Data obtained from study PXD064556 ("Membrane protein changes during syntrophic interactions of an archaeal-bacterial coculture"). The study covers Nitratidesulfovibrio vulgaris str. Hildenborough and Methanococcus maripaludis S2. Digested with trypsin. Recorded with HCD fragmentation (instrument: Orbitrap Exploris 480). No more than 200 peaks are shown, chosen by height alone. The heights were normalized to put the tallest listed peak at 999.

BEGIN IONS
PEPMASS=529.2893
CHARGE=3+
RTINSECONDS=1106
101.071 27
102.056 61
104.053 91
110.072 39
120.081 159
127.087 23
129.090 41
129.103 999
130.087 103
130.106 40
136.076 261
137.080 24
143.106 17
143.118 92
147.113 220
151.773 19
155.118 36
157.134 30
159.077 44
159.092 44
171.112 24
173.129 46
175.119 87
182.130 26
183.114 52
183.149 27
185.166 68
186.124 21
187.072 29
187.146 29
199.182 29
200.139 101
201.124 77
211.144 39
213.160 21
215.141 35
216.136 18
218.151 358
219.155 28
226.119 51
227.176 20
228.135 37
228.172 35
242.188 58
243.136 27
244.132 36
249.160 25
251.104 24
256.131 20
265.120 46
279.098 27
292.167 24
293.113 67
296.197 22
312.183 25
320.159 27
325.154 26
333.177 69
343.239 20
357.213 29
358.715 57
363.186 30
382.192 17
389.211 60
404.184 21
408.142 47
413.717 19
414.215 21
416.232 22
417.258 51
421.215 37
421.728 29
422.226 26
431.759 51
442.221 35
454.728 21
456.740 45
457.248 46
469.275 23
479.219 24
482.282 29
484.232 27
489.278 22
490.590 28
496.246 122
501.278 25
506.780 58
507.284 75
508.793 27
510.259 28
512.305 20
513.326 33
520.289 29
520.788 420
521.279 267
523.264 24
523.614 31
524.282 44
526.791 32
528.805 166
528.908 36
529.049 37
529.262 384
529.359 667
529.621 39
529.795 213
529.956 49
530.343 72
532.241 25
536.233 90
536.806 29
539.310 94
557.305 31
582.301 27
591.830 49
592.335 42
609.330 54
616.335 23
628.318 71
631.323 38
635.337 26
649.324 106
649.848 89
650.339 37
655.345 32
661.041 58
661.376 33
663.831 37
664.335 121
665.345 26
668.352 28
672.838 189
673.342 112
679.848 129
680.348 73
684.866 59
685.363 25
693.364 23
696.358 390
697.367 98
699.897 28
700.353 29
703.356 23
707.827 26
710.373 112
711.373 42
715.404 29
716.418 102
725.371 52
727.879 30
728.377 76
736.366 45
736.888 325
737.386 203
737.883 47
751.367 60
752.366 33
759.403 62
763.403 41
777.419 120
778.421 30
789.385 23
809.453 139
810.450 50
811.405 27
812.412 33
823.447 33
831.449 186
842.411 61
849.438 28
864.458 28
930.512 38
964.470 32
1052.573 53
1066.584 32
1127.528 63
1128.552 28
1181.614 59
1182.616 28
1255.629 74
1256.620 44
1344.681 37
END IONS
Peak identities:
y1 +K 147.11
y2 +A 218.15
y3 +D 333.18
y4 +Y 496.25
y5 +L 609.33
y6 +S 696.36
y7 +I 809.45
y8²⁺ +K 469.28
y9 +D 1052.57
y9²⁺ 526.79
y10 +E 1181.61
y11 +Y 1344.68
y11²⁺ 672.84
b2 +VK[+14.0157] 242.19
b5 +YED 649.32
b6 +K 777.42
b6²⁺ 389.21
b8²⁺ +IS 489.28
b11²⁺ +LYD 684.87
y1-H2O 129.10
y1-NH3 130.09
y2-H2O 200.14
y2-NH3 201.12
y4-NH3 479.22
y10-H2O²⁺ 582.30
y11-H2O²⁺ 663.83
y11-NH3²⁺ 664.34
b5-H2O 631.32
b6-H2O 759.40
b9-H2O²⁺ 536.81
precursor-NH3³⁺ 523.61
DKI internal 357.21
YED internal 408.14
immonium E 102.06
immonium Y 136.08
y1-H2O 13C 130.11
immonium Y 13C 137.08
y2 13C 219.16
y11²⁺ 13C 673.34
b11²⁺ 13C 685.36
y6 13C 697.37
b6 13C 778.42
y7 13C 810.45
y10 13C 1182.62
Rank 1: VK[+14.0157]YEDKISLYDAK
Match probability: 70%
Precursor neutral mass: 1584.846 Da